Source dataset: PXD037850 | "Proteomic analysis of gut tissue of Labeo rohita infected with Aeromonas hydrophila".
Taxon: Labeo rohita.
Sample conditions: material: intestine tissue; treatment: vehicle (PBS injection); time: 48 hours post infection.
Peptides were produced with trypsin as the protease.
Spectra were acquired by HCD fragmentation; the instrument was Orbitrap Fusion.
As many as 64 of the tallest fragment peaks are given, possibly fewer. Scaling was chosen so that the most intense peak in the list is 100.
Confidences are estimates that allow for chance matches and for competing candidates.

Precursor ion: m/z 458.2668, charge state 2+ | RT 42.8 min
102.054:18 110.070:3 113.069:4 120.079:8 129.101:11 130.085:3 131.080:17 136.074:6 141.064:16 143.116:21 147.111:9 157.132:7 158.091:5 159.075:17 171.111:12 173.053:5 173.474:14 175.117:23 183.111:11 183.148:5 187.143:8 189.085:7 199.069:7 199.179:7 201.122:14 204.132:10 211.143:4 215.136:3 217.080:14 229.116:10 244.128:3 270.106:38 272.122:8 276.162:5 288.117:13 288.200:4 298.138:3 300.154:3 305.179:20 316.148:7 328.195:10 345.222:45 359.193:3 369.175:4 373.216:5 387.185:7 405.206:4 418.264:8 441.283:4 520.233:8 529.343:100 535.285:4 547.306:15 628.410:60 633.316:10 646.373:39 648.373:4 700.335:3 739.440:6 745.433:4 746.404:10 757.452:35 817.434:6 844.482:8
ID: ASEVAIGIR
Confidence in the match: 0.99
Could also be: none
Matched intensity: 66%
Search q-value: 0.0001
Order not shown by the fragments: A5-I6
Fragment assignments:
* 175.117 = y1
* 288.200 = y2
* 345.222 = y3
* 529.343 = y5
* 628.410 = y6
* 757.452 = y7
* 844.482 = y8
* 159.075 = b2
* 288.117 = b3
* 387.185 = b4
* 158.091 = y1-NH3
* 328.195 = y3-NH3
* 441.283 = y4-NH3
* 739.440 = y7-H2O
* 141.064 = b2-H2O
* 270.106 = b3-H2O
* 369.175 = b4-H2O
* 131.080 = a2
* 359.193 = a4
* 143.116 = int(VA-CO)
* 171.111 = int(VA)
* 189.085 = int(SE-CO)
* 199.069 = int(SE-H2O)
* 201.122 = int(EV-CO)
* 217.080 = int(SE)
* 229.116 = int(EV)
* 298.138 = int(SEV-H2O)
* 300.154 = int(EVA)
* 316.148 = int(SEV)
* 102.054 = immonium E
Likely interfering peptide: DGVVEITGK [z=2] - y1 147.111, b2 173.053, y2 204.132, b3 272.122, y3 305.179, y4 418.264, y5 547.306, y6 646.373